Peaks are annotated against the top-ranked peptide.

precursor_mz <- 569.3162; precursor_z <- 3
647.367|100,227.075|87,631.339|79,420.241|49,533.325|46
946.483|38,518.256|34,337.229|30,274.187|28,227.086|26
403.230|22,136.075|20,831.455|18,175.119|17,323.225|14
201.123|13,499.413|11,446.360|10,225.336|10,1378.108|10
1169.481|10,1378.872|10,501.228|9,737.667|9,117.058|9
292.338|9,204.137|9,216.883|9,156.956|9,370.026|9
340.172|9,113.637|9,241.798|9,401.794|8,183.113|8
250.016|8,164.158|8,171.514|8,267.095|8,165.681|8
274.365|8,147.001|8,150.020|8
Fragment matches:
* 175.119 = y1
* 274.187 = y2
* 403.230 = y3
* 518.256 = y4
* 631.339 = y5
* 831.455 = y7
* 946.483 = y8
* 647.367 = b3
* 501.228 = y4-NH3
* 183.113 = int SI-H2O
* 201.123 = int SI
Top candidate: [+304.2071]-NLDLDSIIDEVR (near certain, 99%)
Precursor error: +2.9 ppm
Explained intensity: 43%
Bonds covered: 8 of 11
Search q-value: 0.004
Measured neutral mass: 1704.927 Da
Order not fixed by the main ion series: N1-D3, S6-I7

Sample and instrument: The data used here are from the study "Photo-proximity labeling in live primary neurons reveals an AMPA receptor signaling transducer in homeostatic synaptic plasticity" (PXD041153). Taxonomy: Rattus norvegicus. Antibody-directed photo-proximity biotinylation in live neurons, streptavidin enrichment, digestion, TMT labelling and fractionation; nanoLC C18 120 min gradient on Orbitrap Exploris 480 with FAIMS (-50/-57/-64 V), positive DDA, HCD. Protein digestion was performed with trypsin. What were the spectra measured on? Orbitrap Exploris 480. The software merged each recognised isotope cluster into one peak at charge 1.